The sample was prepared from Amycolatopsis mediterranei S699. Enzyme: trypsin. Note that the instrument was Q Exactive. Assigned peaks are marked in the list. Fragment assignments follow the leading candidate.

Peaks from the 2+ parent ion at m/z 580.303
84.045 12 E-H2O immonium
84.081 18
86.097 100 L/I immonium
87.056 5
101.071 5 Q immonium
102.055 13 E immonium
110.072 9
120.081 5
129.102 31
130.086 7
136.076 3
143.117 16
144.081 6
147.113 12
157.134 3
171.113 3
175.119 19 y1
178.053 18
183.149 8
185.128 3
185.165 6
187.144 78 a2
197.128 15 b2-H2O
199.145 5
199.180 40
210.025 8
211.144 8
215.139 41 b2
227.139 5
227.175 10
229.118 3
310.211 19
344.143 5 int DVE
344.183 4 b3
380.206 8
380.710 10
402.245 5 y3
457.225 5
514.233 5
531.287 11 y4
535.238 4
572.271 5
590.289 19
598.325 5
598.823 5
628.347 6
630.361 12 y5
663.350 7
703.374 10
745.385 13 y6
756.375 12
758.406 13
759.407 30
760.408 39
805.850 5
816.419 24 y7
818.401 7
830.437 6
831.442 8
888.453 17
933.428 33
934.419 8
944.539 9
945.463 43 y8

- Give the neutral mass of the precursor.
  In daltons, 1158.591, from (m/z − 1.00728) × 2.

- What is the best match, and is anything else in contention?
  TLEADVEQVR (very strong)
Probable co-eluting peptide: LIDDLGTAADR, 2+, precursor 580.30. Ions: b2 227.175, b4 457.225, y6 590.289, y7 703.374, y8 818.401, y9 933.428